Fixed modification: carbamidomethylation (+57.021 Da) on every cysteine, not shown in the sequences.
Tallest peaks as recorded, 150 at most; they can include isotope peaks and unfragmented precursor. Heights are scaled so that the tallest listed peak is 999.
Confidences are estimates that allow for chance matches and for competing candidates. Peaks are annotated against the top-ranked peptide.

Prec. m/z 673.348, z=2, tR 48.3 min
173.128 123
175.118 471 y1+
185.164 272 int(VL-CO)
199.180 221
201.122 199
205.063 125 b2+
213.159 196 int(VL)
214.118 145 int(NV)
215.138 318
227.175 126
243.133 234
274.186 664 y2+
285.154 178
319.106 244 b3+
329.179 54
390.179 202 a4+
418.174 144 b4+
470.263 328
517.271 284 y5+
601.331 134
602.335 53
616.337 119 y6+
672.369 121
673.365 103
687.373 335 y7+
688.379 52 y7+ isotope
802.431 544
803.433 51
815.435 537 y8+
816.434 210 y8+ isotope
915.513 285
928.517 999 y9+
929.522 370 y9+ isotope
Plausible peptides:
  GM[Oxidation]NVLQAVAGDVR - 0.99
Formula: C55H96N18O19S; Monoisotopic mass: 1344.6820 Da; Share of listed intensity explained: 64%; Bond coverage: 9 of 12; Observed mass: 1344.681 Da

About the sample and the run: The peptides result from digestion with trypsin. Source instrument: Q Exactive HF.